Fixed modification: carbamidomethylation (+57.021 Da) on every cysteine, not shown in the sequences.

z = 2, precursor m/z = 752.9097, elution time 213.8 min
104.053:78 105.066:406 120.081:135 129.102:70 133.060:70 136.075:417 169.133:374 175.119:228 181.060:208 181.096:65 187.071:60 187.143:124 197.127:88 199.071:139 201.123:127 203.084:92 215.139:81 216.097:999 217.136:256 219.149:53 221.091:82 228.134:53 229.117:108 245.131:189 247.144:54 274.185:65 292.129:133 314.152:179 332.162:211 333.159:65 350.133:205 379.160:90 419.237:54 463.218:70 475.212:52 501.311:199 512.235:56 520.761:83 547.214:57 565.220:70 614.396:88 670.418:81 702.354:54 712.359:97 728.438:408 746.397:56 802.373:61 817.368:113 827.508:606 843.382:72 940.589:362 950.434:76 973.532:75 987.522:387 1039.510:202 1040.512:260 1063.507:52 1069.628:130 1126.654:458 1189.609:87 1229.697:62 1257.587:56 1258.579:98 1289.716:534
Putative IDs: {"SQYGEIVNINLVR": "99%"}
Modifications: none | Elemental formula: C66H109N19O21 | Precursor mass error: +0.2 ppm | Explained intensity: 51% | Bond coverage: 10 of 12 | Protein match: RNA-binding motif protein, X-linked 2 (RBMX2, Q9Y388) | Precursor neutral mass: 1503.805 Da
Annotation:
104.053 78 n/a
105.066 406 n/a
120.081 135 n/a
129.102 70 n/a
133.060 70 n/a
136.075 417 imm(Y)
169.133 374 n/a
175.119 228 y1
181.060 208 n/a
181.096 65 n/a
187.071 60 int. GE
187.143 124 n/a
197.127 88 n/a
199.071 139 b2-NH3
201.123 127 n/a
203.084 92 n/a
215.139 81 n/a
216.097 999 b2
217.136 256 n/a
219.149 53 n/a
221.091 82 int. YG
228.134 53 int. NI
229.117 108 n/a
245.131 189 n/a
247.144 54 n/a
274.185 65 y2
292.129 133 int. QY
314.152 179 n/a
332.162 211 n/a
333.159 65 n/a
350.133 205 int. YGE
379.160 90 b3
419.237 54 n/a
463.218 70 int. YGEI
475.212 52 n/a
501.311 199 y4
512.235 56 n/a
520.761 83 n/a
547.214 57 b5-H2O
565.220 70 b5
614.396 88 y5
670.418 81 n/a
702.354 54 n/a
712.359 97 n/a
728.438 408 y6
746.397 56 n/a
802.373 61 n/a
817.368 113 n/a
827.508 606 y7
843.382 72 n/a
940.589 362 y8
950.434 76 n/a
973.532 75 n/a
987.522 387 n/a
1039.510 202 n/a
1040.512 260 n/a
1063.507 52 n/a
1069.628 130 y9
1126.654 458 y10
1189.609 87 n/a
1229.697 62 n/a
1257.587 56 n/a
1258.579 98 n/a
1289.716 534 y11

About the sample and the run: The sample was sourced from Homo sapiens. Sample details: strain: K562; treatment: none (nuclear proteome); extract: nuclear extract, FASP digest; method: label-free, SAX fractionation; fraction: SAX pH 11. The experiment used HCD for fragmentation.